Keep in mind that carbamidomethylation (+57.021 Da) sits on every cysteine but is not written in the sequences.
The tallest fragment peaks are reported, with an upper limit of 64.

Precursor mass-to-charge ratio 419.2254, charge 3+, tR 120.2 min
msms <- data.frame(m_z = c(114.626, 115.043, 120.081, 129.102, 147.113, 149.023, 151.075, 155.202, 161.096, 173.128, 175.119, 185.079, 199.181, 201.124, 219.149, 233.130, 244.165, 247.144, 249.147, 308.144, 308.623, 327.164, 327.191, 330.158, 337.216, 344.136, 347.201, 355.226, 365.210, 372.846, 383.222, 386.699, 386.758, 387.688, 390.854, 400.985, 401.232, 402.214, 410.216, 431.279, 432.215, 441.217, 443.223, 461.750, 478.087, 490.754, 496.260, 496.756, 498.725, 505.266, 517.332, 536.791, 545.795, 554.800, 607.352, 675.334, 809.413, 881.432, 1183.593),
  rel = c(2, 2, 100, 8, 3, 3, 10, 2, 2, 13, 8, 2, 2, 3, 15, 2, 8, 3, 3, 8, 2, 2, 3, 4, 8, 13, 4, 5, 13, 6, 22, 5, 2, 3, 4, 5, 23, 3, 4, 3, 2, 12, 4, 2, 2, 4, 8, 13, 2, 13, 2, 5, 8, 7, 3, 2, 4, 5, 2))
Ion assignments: 120.081 immonium F | 129.102 y1-H2O | 147.113 y1 | 173.128 SI-CO internal | 201.124 SI internal | 219.149 a2 | 244.165 y2 | 247.144 b2 | 461.750 y8²⁺ | 496.260 y9-H2O²⁺ | 496.756 y9-NH3²⁺ | 505.266 y9²⁺ | 545.795 y10-H2O²⁺ | 554.800 y10²⁺ | 809.413 y7
ID: FVSISDLLVPK and a calcium ion in place of two protons (+37.947 Da), position not fixed by the fragments, 90%
Protein: Rab GDP dissociation inhibitor beta (GDI2, P50397); Species: Bos taurus

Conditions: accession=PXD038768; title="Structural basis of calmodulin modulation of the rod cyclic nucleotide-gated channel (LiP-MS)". The sample analysed here came from Bos taurus. Conditions of this sample: material: rod outer segment membranes. Digested with trypsin. MS/MS on Orbitrap Exploris 480, fragmentation by HCD.